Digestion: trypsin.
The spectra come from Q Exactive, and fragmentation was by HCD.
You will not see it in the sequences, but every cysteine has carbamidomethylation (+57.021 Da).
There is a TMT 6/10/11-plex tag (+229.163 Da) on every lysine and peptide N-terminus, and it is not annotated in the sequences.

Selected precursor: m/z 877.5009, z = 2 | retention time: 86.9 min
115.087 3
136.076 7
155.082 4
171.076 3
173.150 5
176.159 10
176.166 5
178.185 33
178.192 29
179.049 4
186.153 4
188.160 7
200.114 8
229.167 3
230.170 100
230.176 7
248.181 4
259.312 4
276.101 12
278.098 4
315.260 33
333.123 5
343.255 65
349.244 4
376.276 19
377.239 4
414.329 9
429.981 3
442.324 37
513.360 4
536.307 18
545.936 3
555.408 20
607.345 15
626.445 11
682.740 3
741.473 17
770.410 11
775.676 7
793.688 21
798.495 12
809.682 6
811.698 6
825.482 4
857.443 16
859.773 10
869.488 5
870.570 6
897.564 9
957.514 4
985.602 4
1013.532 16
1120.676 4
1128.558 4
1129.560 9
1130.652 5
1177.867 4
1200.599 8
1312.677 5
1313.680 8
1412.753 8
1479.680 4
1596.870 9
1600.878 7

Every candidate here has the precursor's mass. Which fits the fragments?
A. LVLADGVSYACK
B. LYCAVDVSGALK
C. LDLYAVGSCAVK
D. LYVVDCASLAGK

Final answer: A, LVLADGVSYACK. Looking at matched b and y ions, we get 15 for A, 2 for B, 2 for C and 2 for D.

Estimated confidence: secure
Fragment matches:
376.276 y1
536.307 y2
607.345 y3
770.410 y4
857.443 y5
1013.532 y7
1128.558 y8
1312.677 y10
343.255 b1
442.324 b2
555.408 b3
626.445 b4
741.473 b5
798.495 b6
897.564 b7
315.260 a1
414.329 a2
136.076 imm Y
230.170 intact tag